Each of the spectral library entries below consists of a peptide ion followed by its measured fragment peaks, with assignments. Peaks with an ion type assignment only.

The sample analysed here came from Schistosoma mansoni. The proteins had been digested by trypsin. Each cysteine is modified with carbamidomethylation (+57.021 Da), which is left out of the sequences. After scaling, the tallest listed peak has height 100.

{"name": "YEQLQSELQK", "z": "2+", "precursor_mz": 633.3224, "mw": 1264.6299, "data": [[101.07,48,"Imm-Q"],[102.06,4,"Imm-E"],[129.10,14,"y1-H2O"],[130.09,7,"y1-NH3"],[136.08,100,"Imm-Y"],[147.11,15,"y1"],[214.16,4,"int. QL-CO"],[217.08,4,"int. SE"],[240.10,4,"int. EQ-H2O"],[242.15,15,"int. QL"],[257.16,3,"y2-H2O"],[258.11,4,"int. EQ"],[258.15,11,"y2-NH3"],[265.12,44,"a2"],[275.17,12,"y2"],[293.11,23,"b2"],[388.25,15,"y3"],[421.17,11,"b3"],[458.23,3,"int. LQSE"],[517.30,4,"y4"],[534.25,3,"b4"],[604.33,29,"y5"],[714.38,9,"y6-H2O"],[715.36,22,"y6-NH3"],[732.39,18,"y6"],[845.47,32,"y7"],[956.50,22,"y8-NH3"],[973.53,6,"y8"]]}
Estimated confidence: 99%

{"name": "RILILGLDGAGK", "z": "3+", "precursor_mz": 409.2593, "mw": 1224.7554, "data": [[86.10,100,"Imm-L/I"],[112.09,2,"Imm-R-NH3"],[127.09,3,"b2-NH3++"],[129.07,2,"int. GA"],[129.10,11,"y1-H2O"],[130.09,2,"y1-NH3"],[143.12,8,"int. LG-CO"],[147.11,4,"y1"],[171.11,3,"int. LG"],[173.06,1,"int. DG"],[204.13,12,"y2"],[229.12,1,"int. LD"],[270.19,4,"b2"],[275.17,4,"y3"],[301.11,2,"int. DGAG"],[332.19,17,"y4"],[355.28,7,"a3"],[383.28,30,"b3"],[429.21,1,"y5-H2O"],[447.22,17,"y5"],[468.37,35,"a4"],[496.36,60,"b4"],[560.30,4,"y6"],[581.45,4,"a5"],[599.32,2,"y7-H2O"],[609.44,3,"b5"],[617.33,32,"y7"],[638.47,4,"a6"],[666.47,21,"b6"],[730.41,5,"y8"]]}
Estimated confidence: 99%

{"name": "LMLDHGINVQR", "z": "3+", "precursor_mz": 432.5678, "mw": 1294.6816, "data": [[101.07,4,"Imm-Q"],[104.05,17,"Imm-M"],[110.07,49,"Imm-H"],[112.09,4,"Imm-R-NH3"],[158.09,9,"y1-NH3"],[175.12,51,"y1"],[217.14,36,"a2"],[245.13,3,"b2"],[285.16,4,"int. GIN"],[303.18,14,"y2"],[366.18,3,"int. LDH"],[412.23,15,"y7++"],[516.29,27,"y4"],[629.37,19,"y5"],[686.39,100,"y6"],[823.45,18,"y7"],[938.48,24,"y8"],[1182.60,6,"y10"]]}
Estimated confidence: 99%

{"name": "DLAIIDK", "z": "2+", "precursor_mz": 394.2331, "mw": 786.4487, "data": [[84.08,10,"Imm-K-NH3"],[86.10,100,"Imm-L/I"],[88.04,5,"a1"],[129.10,11,"y1-H2O"],[130.09,6,"y1-NH3"],[147.11,14,"y1"],[157.13,9,"int. LA-CO"],[185.13,14,"int. LA"],[199.18,2,"int. II-CO"],[201.12,98,"a2"],[227.18,1,"int. II"],[229.12,22,"b2"],[244.13,1,"y2-H2O"],[262.14,32,"y2"],[300.16,5,"b3"],[375.22,26,"y3"],[488.31,13,"y4"],[559.34,27,"y5"]]}
Estimated confidence: 85%
Could also be: DLALLDK, probability 15%

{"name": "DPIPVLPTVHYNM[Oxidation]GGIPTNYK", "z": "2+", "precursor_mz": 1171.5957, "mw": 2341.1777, "data": [[185.09,15,"a2"],[213.09,32,"b2"],[295.14,10,"int. PTN-H2O"],[298.18,5,"a3"],[308.16,16,"b3-H2O"],[310.18,9,"y2"],[310.21,25,"int. IPV"],[313.15,15,"int. PTN"],[326.17,16,"b3"],[423.23,14,"b4"],[424.22,9,"y3"],[476.21,11,"int. PTNY"],[522.29,10,"b5"],[525.27,11,"y4"],[604.31,7,"y5-H2O"],[605.29,13,"y5-NH3"],[607.38,7,"int. PVLPTV"],[622.32,100,"y5"],[1209.58,9,"y11-CH4SO"],[1410.65,9,"y12"],[1509.74,5,"y13"],[1643.81,20,"y15-CH4SO"],[1689.83,7,"y15-H2O"],[1707.80,30,"y15"],[1953.02,14,"y18-CH4SO"]]}
Estimated confidence: 99%